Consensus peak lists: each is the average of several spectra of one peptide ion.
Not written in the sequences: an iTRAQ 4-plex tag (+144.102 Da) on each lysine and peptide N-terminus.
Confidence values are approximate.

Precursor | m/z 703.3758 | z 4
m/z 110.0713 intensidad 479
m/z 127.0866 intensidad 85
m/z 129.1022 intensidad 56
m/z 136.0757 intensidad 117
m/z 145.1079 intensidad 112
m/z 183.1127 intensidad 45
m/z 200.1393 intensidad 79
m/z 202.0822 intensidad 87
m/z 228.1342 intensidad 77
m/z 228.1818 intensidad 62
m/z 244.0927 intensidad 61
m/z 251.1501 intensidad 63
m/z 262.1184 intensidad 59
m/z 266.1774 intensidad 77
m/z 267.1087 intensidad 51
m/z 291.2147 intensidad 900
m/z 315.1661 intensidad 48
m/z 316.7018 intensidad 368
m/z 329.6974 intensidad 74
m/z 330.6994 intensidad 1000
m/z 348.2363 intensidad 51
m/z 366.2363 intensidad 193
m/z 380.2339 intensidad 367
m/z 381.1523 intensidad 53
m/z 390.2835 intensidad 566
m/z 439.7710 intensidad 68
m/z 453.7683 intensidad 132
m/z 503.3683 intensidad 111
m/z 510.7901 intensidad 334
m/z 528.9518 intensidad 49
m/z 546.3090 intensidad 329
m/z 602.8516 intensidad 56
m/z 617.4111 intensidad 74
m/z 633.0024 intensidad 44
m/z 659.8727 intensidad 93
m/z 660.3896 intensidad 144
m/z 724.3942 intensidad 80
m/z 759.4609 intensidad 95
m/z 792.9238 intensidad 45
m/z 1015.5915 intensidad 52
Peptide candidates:
1. KNEVFNALNEHLESIS[+79.9663]NIVK (moderate, 65%)
2. KNEVFNALNEHLES[+79.9663]ISNIVK (very low, 35%)
Peak assignments (top candidate):
m/z 110.0713 intensidad 479 = imm(H)
m/z 127.0866 intensidad 85 = n/a
m/z 129.1022 intensidad 56 = n/a
m/z 136.0757 intensidad 117 = n/a
m/z 145.1079 intensidad 112 = whole tag
m/z 183.1127 intensidad 45 = n/a
m/z 200.1393 intensidad 79 = internal LN-CO
m/z 202.0822 intensidad 87 = n/a
m/z 228.1342 intensidad 77 = internal LN
m/z 228.1818 intensidad 62 = n/a
m/z 244.0927 intensidad 61 = internal NE
m/z 251.1501 intensidad 63 = internal HL
m/z 262.1184 intensidad 59 = internal FN
m/z 266.1774 intensidad 77 = b2++
m/z 267.1087 intensidad 51 = internal EH
m/z 291.2147 intensidad 900 = y1+
m/z 315.1661 intensidad 48 = n/a
m/z 316.7018 intensidad 368 = n/a
m/z 329.6974 intensidad 74 = n/a
m/z 330.6994 intensidad 1000 = b3++
m/z 348.2363 intensidad 51 = n/a
m/z 366.2363 intensidad 193 = n/a
m/z 380.2339 intensidad 367 = b4++
m/z 381.1523 intensidad 53 = internal NEH
m/z 390.2835 intensidad 566 = y2+
m/z 439.7710 intensidad 68 = n/a
m/z 453.7683 intensidad 132 = b5++
m/z 503.3683 intensidad 111 = y3+
m/z 510.7901 intensidad 334 = b6++
m/z 528.9518 intensidad 49 = b11+++
m/z 546.3090 intensidad 329 = b7++
m/z 602.8516 intensidad 56 = b8++
m/z 617.4111 intensidad 74 = y4+
m/z 633.0024 intensidad 44 = n/a
m/z 659.8727 intensidad 93 = b9++
m/z 660.3896 intensidad 144 = b3+
m/z 724.3942 intensidad 80 = b10++
m/z 759.4609 intensidad 95 = b4+
m/z 792.9238 intensidad 45 = b11++
m/z 1015.5915 intensidad 52 = y8-H3PO4+

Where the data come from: Species: Plasmodium falciparum. MS2 fragmentation method: HCD.